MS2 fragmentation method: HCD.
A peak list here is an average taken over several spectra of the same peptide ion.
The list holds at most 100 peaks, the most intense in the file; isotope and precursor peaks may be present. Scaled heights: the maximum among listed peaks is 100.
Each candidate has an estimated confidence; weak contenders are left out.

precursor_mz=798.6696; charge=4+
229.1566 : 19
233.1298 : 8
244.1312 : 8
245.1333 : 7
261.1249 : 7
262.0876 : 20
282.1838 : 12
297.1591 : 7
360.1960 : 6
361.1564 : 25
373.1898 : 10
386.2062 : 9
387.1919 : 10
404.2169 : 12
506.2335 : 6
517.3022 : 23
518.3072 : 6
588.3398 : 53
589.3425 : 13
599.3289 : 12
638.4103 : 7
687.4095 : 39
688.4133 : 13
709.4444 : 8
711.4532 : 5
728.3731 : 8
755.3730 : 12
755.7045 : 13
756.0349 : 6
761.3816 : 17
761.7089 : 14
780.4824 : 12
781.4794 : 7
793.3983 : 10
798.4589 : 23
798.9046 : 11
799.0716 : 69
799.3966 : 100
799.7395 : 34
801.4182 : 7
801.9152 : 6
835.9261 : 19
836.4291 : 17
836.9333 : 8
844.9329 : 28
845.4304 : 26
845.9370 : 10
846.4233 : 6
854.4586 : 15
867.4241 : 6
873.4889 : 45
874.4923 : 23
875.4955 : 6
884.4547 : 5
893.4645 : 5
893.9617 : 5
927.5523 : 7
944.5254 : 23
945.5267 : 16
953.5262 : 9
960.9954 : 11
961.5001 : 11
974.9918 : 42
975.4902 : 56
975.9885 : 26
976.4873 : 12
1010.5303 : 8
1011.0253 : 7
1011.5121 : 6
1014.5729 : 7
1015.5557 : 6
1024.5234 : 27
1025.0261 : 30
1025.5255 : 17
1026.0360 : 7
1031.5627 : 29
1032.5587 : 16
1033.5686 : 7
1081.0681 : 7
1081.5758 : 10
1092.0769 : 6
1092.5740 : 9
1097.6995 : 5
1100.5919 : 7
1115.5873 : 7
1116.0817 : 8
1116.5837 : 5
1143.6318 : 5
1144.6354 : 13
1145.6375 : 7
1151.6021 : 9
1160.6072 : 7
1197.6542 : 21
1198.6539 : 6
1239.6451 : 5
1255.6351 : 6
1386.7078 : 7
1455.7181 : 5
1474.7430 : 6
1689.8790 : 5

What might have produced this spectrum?
SKPAITLWSDAHFFSPYVLSAWVALQEK
P(correct): 0.99

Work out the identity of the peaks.
m/z 233.13: PY-CO internal
m/z 261.12: PY internal
m/z 282.18: PAI internal
m/z 360.20: PYV internal
m/z 386.21: y3-H2O+
m/z 387.19: y3-NH3+
m/z 404.22: y3+
m/z 517.30: y4+
m/z 518.31: y4+ M+1
m/z 588.34: y5+
m/z 589.34: y5+ M+1
m/z 687.41: y6+
m/z 688.41: y6+ M+1
m/z 711.45: b7+
m/z 801.42: b14++
m/z 801.92: b14++ M+1
m/z 835.93: b15-H2O++
m/z 836.43: b15-H2O++ M+1
m/z 836.93: b15-H2O++ M+2
m/z 844.93: b15++
m/z 845.43: b15++ M+1
m/z 845.94: b15++ M+2
m/z 873.49: y7+
m/z 874.49: y7+ M+1
m/z 875.50: y7+ M+2
m/z 884.45: b16-H2O++
m/z 893.46: b16++
m/z 893.96: b16++ M+1
m/z 944.53: y8+
m/z 945.53: y8+ M+1
m/z 974.99: b17++
m/z 975.49: b17++ M+1
m/z 975.99: b17++ M+2
m/z 976.49: b17++ M+3
m/z 1024.52: b18++
m/z 1025.03: b18++ M+1
m/z 1025.53: b18++ M+2
m/z 1026.04: b18++ M+3
m/z 1031.56: y9+
m/z 1032.56: y9+ M+1
m/z 1033.57: y9+ M+2
m/z 1081.07: b19++
m/z 1081.58: b19++ M+1
m/z 1115.59: b20-H2O++
m/z 1116.08: b20-H2O++ M+1
m/z 1116.58: b20-H2O++ M+2
m/z 1144.64: y10+
m/z 1145.64: y10+ M+1
m/z 1151.60: b21-NH3++

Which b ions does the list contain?
b7, b14, b15, b16, b17, b18 and b19.